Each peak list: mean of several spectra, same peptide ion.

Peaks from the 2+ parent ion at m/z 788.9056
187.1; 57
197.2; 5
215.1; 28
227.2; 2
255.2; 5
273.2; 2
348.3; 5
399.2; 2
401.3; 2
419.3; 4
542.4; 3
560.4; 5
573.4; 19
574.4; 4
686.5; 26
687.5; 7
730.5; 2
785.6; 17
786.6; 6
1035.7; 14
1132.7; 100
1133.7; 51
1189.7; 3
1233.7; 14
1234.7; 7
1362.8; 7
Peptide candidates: {"DVETPSYVLMGIPR": 0.99}
Elemental formula: C70H113N17O22S | Theoretical neutral mass: 1575.7967 Da | Bond coverage: 7 of 13
Peak identities:
573.4: y(5)
686.5: y(6) +L
785.6: y(7) +V
1035.7: y(9) +SY
1132.7: y(10) +P
1233.7: y(11) +T
1362.8: y(12) +E
215.1: b(2) +DV
542.4: b(5) +ETP
255.2: y(2)-NH3
197.2: b(2)-H2O
187.1: a(2)
574.4: y(5) M+1
687.5: y(6) M+1
786.6: y(7) M+1
1133.7: y(10) M+1
1234.7: y(11) M+1

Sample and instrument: Sample: Zea mays. Note that fragmentation was by HCD. Fragment masses are of low resolution, good to about 0.5 m/z.